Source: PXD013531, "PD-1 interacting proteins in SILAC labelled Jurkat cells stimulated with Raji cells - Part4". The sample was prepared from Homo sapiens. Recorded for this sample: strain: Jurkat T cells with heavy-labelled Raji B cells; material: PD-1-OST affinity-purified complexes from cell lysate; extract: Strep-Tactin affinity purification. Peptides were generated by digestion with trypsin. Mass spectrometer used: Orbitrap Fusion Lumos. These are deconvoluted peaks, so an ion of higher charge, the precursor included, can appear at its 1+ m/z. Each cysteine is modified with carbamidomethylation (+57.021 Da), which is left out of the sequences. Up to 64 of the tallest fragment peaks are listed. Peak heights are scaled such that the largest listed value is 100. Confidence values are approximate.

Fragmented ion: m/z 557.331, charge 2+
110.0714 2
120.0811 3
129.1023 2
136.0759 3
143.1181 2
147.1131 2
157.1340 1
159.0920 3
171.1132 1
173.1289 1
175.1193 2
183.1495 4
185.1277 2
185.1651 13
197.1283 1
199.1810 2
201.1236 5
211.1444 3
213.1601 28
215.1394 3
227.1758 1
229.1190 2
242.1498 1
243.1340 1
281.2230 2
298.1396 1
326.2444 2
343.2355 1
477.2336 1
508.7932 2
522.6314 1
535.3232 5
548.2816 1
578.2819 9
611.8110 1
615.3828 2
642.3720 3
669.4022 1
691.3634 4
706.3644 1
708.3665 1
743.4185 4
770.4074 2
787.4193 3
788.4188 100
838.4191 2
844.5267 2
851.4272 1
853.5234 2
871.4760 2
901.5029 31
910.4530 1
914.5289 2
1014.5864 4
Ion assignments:
* 136.0759 = immonium Y
* 183.1495 = LP-CO internal
* 185.1277 = y1
* 185.1651 = a2
* 197.1283 = LT-H2O internal
* 199.1810 = LL-CO internal
* 211.1444 = LP internal
* 213.1601 = b2
* 215.1394 = LT internal
* 227.1758 = LL internal
* 326.2444 = b3
* 477.2336 = y3
* 578.2819 = y4
* 691.3634 = y5
* 770.4074 = y6-H2O
* 788.4188 = y6
* 901.5029 = y7
* 1014.5864 = y8
What it could be:
- VLLPLTYER(+10), probability 99%
Mods: a heavy SILAC label on R9
Formula: C46[13C]6H86N8[15N]4O14
Matched intensity: 76%
Bond coverage: 7 of 8
Observed mass: 1112.647 Da
Order not fixed by the main ion series: Y7-E8